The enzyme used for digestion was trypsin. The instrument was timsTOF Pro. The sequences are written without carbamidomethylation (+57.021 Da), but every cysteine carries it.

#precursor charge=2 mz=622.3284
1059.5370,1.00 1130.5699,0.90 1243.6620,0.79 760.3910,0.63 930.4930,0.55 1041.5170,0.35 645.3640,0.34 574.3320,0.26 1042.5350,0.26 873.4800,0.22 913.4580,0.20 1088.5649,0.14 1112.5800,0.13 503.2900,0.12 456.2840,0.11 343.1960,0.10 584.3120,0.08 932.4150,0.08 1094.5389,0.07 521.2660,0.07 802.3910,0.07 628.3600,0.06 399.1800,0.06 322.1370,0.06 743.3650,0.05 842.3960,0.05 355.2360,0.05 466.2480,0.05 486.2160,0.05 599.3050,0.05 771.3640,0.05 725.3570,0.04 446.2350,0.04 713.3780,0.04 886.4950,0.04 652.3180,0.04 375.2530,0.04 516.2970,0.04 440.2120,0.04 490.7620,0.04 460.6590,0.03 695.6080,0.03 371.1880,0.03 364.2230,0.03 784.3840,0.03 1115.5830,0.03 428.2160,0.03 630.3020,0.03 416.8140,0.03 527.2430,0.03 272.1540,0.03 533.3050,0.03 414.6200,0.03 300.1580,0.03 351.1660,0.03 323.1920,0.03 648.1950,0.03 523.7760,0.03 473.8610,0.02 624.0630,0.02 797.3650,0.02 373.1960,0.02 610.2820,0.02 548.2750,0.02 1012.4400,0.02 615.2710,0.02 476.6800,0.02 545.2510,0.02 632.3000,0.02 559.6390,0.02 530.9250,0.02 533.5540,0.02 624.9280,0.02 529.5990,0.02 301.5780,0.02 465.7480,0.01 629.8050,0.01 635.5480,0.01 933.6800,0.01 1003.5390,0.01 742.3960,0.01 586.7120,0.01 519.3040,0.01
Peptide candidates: {"IAEGLDAAERAK": "99%"}
Elemental formula: C52H90N16O19
Monoisotopic mass: 1242.6568 Da
Precursor error: -11.7 ppm
Explained intensity: 74%
Cleavages seen: 8 of 11
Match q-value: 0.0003
Neutral mass: 1242.642 Da
Fragment matches: y_6++ (323.19), a_4 (343.20), b_4 (371.19), y_9++ (465.75), y_4 (503.29), y_10-H2O++ (521.27), y_5 (574.33), b_6 (599.31), y_6 (645.36), b_7-H2O (652.32), y_7-H2O (742.40), y_7-NH3 (743.37), y_7 (760.39), y_8 (873.48), y_9-NH3 (913.46), y_9 (930.49), y_10-H2O (1041.52), y_10-NH3 (1042.54), y_10 (1059.54), y_11-H2O (1112.58), y_11 (1130.57), parent (1243.66)